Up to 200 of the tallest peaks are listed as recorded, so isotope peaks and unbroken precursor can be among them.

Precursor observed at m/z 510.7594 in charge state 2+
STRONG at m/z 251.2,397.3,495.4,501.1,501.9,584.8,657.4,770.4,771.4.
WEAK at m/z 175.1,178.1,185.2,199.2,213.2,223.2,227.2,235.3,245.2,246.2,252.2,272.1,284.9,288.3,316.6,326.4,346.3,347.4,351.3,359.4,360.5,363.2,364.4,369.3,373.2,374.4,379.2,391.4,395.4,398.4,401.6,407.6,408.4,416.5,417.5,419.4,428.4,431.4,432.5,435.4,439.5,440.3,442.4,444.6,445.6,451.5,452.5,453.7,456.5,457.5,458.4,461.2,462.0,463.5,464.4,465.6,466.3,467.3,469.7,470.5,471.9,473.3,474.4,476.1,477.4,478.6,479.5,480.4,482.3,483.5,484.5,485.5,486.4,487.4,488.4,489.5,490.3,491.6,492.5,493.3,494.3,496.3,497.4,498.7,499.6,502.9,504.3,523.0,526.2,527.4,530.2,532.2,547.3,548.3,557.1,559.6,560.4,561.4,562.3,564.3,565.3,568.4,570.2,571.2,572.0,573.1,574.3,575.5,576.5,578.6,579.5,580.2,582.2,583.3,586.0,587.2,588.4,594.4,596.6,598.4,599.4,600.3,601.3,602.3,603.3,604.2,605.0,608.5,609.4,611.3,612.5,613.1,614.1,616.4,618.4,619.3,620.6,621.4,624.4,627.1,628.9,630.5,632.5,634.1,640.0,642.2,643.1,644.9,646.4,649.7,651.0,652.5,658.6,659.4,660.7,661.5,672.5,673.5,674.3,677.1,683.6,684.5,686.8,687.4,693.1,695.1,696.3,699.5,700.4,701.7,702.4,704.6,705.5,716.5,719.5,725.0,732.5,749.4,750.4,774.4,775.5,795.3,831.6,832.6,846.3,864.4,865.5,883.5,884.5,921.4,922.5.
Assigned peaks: 223.2 a(2)+, 251.2 b(2)+, 346.3 b(3)-H2O+, 363.2 y(3)+, 495.4 b(4)+, 496.3 b(4)+ 13C, 501.9 p-H2O++, 526.2 y(4)+, 527.4 y(4)+ 13C, 657.4 y(5)+, 770.4 y(6)+, 771.4 y(6)+ 13C, 883.5 y(7)+, 884.5 y(7)+ 13C
Interpretation: HLLMYMGR
ID confidence: 99%
Modifications: none
Formula: C45H73N13O10S2
Theoretical neutral mass: 1019.5045 Da
Precursor error: -0.2 ppm
Bonds covered: 5 of 7
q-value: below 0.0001
From protein: 2-oxoglutarate dehydrogenase, mitochondrial (CGI_10019543, K1PL35)
Species: Magallana gigas
Stretches of unproven order: M6-R8

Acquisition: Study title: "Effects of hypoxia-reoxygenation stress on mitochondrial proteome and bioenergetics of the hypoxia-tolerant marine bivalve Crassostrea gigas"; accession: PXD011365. The sample was sourced from Magallana gigas. Recorded for this sample: material: gill mitochondria; extract: phosphoprotein-enriched mitochondrial proteins. Protein digestion was performed with trypsin. Low-resolution MS/MS; allow 0.5 m/z on fragment masses.